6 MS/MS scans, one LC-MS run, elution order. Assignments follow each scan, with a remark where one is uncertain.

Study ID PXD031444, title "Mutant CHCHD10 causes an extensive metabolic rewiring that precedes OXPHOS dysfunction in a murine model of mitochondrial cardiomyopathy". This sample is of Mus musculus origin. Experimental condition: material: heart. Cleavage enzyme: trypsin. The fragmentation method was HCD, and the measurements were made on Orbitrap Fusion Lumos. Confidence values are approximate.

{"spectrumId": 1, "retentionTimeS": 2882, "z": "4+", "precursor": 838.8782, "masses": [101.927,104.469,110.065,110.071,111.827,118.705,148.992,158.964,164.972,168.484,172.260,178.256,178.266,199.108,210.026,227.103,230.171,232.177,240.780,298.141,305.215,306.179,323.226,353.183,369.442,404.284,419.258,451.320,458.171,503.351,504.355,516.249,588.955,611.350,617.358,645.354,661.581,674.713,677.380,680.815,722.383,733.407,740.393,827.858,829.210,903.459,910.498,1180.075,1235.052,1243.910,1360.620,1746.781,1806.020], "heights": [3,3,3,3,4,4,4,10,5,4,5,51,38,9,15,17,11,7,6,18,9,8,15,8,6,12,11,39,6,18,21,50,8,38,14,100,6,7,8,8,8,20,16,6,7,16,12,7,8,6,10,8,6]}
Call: [TMTpro]-GGPEPPASSEM[Oxidation]DDN[Deamidated]SLSPEAC[Carbamidomethyl]YEC[Carbamidomethyl]K[TMTpro], 0.45; alternatively [TMTpro]-GGPEPPASSEM[Oxidation]DDNSLSPEAC[Carbamidomethyl]YEC[Carbamidomethyl]K[TMTpro] isolated at M+1, 0.45
Identified fragments under the best match: 451.320: y1; 611.350: y2; 306.179: y2(2+); 740.393: y3; 903.459: y4; 680.815: y8(2+); 419.258: b2; 645.354: b4; 910.498: b7; 722.383: y3-18; 617.358: a4; 298.141: int. PEA; 353.183: int. PPAS; 458.171: int. PEAC[Carbamidomethyl]; 305.215: intact tag

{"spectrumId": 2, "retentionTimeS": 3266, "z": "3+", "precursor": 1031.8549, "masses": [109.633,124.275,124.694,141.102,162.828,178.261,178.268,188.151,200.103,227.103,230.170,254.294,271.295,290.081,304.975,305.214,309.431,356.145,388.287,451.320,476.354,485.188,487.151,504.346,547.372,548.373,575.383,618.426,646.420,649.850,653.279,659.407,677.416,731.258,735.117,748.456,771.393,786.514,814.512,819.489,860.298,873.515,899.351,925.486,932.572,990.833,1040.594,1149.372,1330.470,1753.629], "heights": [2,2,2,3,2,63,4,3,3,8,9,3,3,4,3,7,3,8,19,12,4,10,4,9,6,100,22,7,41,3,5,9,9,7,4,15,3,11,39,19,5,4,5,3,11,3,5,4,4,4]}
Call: K[TMTpro]AAAPAPEEEMDEC[Carbamidomethyl]EQALAAEPK[TMTpro], 0.90; alternatively [TMTpro]-KAAAPAPEEEMDEC[Carbamidomethyl]EQALAAEPK[TMTpro], 0.10
Identified fragments under the best match: 451.320: y1; 548.373: y2; 677.416: y3; 748.456: y4; 819.489: y5; 932.572: y6; 504.346: b2; 575.383: b3; 646.420: b4; 814.512: b6; 649.850: b10(2+); 659.407: y3-18; 476.354: a2; 618.426: a4; 786.514: a6; 200.103: int. QA; 227.103: int. PE; 290.081: int. EC[Carbamidomethyl]; 356.145: int. PEE; 485.188: int. PEEE; 653.279: int. PAPEEE; 731.258: int. PEEEMD; 305.214: intact tag

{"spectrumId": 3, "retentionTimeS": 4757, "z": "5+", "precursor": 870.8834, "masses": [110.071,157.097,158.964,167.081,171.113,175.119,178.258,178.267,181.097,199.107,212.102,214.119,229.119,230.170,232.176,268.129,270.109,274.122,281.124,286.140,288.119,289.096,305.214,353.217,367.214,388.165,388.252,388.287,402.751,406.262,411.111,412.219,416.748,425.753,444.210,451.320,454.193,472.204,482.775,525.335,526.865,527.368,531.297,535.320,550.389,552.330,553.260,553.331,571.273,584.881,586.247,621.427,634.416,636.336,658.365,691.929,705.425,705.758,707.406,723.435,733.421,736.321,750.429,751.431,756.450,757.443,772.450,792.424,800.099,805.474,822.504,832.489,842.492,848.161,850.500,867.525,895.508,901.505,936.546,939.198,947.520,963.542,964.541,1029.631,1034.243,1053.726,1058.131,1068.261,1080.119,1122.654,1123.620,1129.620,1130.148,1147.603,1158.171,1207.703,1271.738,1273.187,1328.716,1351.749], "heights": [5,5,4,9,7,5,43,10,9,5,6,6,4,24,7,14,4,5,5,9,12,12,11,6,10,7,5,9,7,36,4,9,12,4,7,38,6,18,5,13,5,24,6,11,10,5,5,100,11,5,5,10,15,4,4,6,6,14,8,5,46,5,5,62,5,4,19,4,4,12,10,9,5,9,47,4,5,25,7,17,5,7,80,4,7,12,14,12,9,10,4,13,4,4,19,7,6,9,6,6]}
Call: [TMTpro]-TFPTVNPSTGEVIC[Carbamidomethyl]QVAEGNK[TMTpro]EDVDK[TMTpro]AVK[TMTpro] isolated at M+1, 0.99
Identified fragments: 451.320: y1; 550.389: y2; 621.427: y3; 1053.726: y4; 527.368: y4(2+); 584.881: y5(2+); 634.416: y6(2+); 691.929: y7(2+); 756.450: y8(2+); 1029.631: y10(2+); 1058.131: y11(2+); 705.758: y11(3+); 1122.654: y12(2+); 1158.171: y13(2+); 772.450: y13(3+); 1207.703: y14(2+); 805.474: y14(3+); 1271.738: y15(2+); 848.161: y15(3+); 1351.749: y16(2+); 901.505: y16(3+); 939.198: y17(3+); 1034.243: y20(3+); 406.262: b1; 553.331: b2; 751.431: b4; 850.500: b5; 964.541: b6; 535.320: b2-18; 733.421: b4-18; 832.489: b5-18; 947.520: b6-17; 525.335: a2; 723.435: a4; 822.504: a5; 936.546: a6; 171.113: int. VA; 181.097: int. PT-18; 199.107: int. PT; 212.102: int. NP; 214.119: int. VN; 229.119: int. EV; 268.129: int. PST-18; 270.109: int. TGE-18; 274.122: int. IC[Carbamidomethyl]; 286.140: int. PST; 288.119: int. TGE; 289.096: int. C[Carbamidomethyl]Q; 388.165: int. C[Carbamidomethyl]QV; 412.219: int. PTVN; 472.204: int. PSTGE; 571.273: int. PSTGEV; 305.214: intact tag

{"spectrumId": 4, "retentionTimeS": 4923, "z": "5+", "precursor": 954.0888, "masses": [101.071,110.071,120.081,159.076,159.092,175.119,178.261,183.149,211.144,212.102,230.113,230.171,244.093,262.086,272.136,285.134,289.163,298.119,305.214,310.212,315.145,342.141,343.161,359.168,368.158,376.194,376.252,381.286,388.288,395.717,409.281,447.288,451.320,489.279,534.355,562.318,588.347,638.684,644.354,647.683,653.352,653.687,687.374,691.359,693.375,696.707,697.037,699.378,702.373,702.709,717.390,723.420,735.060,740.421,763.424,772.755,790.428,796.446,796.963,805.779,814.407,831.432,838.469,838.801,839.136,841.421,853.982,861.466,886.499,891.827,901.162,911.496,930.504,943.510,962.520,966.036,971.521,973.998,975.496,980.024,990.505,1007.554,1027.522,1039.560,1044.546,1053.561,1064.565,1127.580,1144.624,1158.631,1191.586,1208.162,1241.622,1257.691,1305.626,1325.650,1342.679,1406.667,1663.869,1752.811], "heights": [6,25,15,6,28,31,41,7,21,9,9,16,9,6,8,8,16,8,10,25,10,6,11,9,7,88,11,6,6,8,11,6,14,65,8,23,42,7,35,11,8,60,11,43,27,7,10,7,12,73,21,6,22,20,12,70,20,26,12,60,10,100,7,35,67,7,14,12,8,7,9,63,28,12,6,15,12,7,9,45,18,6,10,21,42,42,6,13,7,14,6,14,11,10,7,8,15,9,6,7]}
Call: [TMTpro]-AADEVAEGK[TMTpro]LNDHFPLVVWQTGSGTQTNM[Oxidation]NVNEVISNR isolated at M+1, 0.80; alternatively [TMTpro]-AADEVAEGK[TMTpro]LNDHFPLVVWQ[Deamidated]TGSGTQTNM[Oxidation]NVNEVISNR, 0.05; alternatively [TMTpro]-AADEVAEGK[TMTpro]LNDHFPLVVWQTGSGTQ[Deamidated]TNM[Oxidation]NVNEVISNR, 0.05
Identified fragments under the best match: 175.119: y1; 289.163: y2; 376.194: y3; 489.279: y4; 588.347: y5; 717.390: y6; 831.432: y7; 930.504: y8; 1044.546: y9; 1191.586: y10; 1305.626: y11; 1406.667: y12; 376.252: b1; 447.288: b2; 562.318: b3; 691.359: b4; 790.428: b5; 861.466: b6; 990.505: b7; 740.421: b9(2+); 796.963: b10(2+); 853.982: b11(2+); 911.496: b12(2+); 980.024: b13(2+); 653.687: b13(3+); 1053.561: b14(2+); 702.709: b14(3+); 735.060: b15(3+); 1158.631: b16(2+); 772.755: b16(3+); 1208.162: b17(2+); 805.779: b17(3+); 1257.691: b18(2+); 838.801: b18(3+); 943.510: b20(3+); 272.136: y2-17; 359.168: y3-17; 699.378: y6-18; 814.407: y7-17; 1027.522: y9-17; 1127.580: y10-64; 1241.622: y11-64; 1342.679: y12-64; 971.521: b13-17(2+); 159.076: int. TG; 183.149: int. PL-28; 211.144: int. PL; 212.102: int. QT-18; 230.113: int. QT; 244.093: int. NE; 262.086: int. NM[Oxidation]; 285.134: int. HF; 310.212: int. PLV; 315.145: int. WQ; 343.161: int. LND; 409.281: int. PLVV; 723.420: int. PLVVWQ; 101.071: imm. Q; 110.071: imm. H; 120.081: imm. F; 159.092: imm. W; 305.214: intact tag; 839.136: b18(3+) 13C

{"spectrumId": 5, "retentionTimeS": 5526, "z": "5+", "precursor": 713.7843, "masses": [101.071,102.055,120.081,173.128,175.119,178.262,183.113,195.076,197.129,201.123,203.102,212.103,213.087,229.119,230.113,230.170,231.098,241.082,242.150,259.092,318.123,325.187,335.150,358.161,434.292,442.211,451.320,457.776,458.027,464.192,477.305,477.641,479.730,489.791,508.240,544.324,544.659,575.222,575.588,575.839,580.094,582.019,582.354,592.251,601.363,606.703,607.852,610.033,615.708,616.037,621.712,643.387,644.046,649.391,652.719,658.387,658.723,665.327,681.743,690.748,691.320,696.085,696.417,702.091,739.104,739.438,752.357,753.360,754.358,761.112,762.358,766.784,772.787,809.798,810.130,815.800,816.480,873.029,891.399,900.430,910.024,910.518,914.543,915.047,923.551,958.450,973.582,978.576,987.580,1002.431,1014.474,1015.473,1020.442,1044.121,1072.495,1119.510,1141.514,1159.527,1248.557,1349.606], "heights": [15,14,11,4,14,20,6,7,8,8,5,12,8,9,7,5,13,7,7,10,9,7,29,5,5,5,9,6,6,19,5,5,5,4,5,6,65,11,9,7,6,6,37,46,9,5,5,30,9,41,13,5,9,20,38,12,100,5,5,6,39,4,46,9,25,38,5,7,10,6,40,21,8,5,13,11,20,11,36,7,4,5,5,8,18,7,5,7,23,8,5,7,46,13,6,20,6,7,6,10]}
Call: [TMTpro]-K[TMTpro]K[TMTpro]MESDLTQLQTEVEEAVQEC[Carbamidomethyl]R isolated at M+1, 0.98
Identified fragments: 175.119: y1; 335.150: y2; 464.192: y3; 592.251: y4; 691.320: y5; 762.358: y6; 891.399: y7; 1020.442: y8; 1119.510: y9; 1248.557: y10; 1349.606: y11; 434.292: b3(3+); 477.305: b4(3+); 816.480: b6(2+); 544.659: b6(3+); 873.029: b7(2+); 582.354: b7(3+); 923.551: b8(2+); 616.037: b8(3+); 987.580: b9(2+); 658.723: b9(3+); 1044.121: b10(2+); 696.417: b10(3+); 739.104: b11(3+); 772.787: b12(3+); 815.800: b13(3+); 318.123: y2-17; 575.222: y4-17; 1002.431: y8-18; 958.450: y16-17(2+); 1015.473: y17-18(2+); 914.543: b8-18(2+); 978.576: b9-18(2+); 201.123: int. DL-28; 203.102: int. TE-28; 212.103: int. TQ-18; 213.087: int. TE-18; 229.119: int. DL; 230.113: int. TQ; 231.098: int. TE; 241.082: int. EE-18; 242.150: int. QL; 259.092: int. EE; 358.161: int. EVE; 101.071: imm. Q; 102.055: imm. E; 477.641: b4(3+) 13C; 739.438: b11(3+) 13C; 915.047: b8-18(2+) 13C

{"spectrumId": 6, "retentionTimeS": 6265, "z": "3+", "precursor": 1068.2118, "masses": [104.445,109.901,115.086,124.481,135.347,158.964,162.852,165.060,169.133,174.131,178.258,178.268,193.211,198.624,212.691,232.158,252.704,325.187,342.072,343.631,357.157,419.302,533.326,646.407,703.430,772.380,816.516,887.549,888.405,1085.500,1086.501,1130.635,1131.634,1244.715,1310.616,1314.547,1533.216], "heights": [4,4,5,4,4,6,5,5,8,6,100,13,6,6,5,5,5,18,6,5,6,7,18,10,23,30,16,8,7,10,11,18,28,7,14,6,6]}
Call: [TMTpro]-LDIGLAAGDIPVQYC[Carbamidomethyl]PQPTN[Deamidated]GMVYFR isolated at M+2, 0.90
Identified fragments: 772.380: y6; 1085.500: y9; 1310.616: y11; 533.326: b2; 646.407: b3; 703.430: b4; 816.516: b5; 887.549: b6; 1130.635: b9; 325.187: int. PVQ; 1086.501: y9 13C; 1131.634: b9 13C